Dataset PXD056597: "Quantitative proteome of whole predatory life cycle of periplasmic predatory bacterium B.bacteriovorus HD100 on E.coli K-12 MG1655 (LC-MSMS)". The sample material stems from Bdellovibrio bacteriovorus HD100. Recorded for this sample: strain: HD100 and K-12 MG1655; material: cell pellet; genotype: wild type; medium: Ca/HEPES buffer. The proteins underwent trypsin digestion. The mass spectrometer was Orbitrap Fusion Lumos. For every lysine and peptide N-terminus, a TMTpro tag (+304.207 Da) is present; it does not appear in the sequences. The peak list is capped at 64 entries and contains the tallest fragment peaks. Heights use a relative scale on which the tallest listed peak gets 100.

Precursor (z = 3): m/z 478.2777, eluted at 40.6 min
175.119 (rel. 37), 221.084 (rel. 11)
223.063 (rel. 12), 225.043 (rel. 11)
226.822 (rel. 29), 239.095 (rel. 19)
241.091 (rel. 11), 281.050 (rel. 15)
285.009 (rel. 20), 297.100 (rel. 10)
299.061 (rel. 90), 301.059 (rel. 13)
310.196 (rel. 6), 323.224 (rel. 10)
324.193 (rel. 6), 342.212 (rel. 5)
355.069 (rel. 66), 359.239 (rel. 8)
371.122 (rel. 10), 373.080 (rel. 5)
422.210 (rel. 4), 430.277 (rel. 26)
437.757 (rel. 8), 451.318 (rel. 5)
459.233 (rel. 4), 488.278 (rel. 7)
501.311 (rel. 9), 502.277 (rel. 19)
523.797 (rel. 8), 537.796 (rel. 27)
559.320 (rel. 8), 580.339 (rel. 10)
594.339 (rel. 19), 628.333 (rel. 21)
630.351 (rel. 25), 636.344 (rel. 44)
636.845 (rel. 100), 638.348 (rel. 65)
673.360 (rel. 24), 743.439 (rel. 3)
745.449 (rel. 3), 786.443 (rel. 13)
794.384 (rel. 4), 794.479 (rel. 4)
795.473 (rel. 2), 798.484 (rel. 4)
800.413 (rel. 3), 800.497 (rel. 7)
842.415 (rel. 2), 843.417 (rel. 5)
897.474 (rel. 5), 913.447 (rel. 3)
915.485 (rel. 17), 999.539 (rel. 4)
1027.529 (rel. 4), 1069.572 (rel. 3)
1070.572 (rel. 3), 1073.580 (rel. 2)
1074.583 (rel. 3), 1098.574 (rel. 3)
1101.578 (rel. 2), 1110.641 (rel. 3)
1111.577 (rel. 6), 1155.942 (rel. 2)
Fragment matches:
175.119  y1 +R
359.239  y3 +LA
430.277  y4 +A
559.320  y5 +E
673.360  y6 +N
786.443  y7 +I
915.485  y8 +E
324.193  b3++ +GRE
437.757  b5++ +IN
502.277  b6++ +E
1074.583  b7 +A
537.796  b7++
594.339  b8++ +L
342.212  y3-NH3
897.474  y8-H2O
501.311  b2-NH3
630.351  b3-NH3
743.439  b4-NH3
Interpretation: GREINEALAR [0.99]
Mods: only the fixed ones
Molecular formula: C54[13C]7H106N18[15N]2O19
Matched intensity: 28%
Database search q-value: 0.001
Species: Bdellovibrio bacteriovorus
Residues whose order the peaks leave open: G1-R2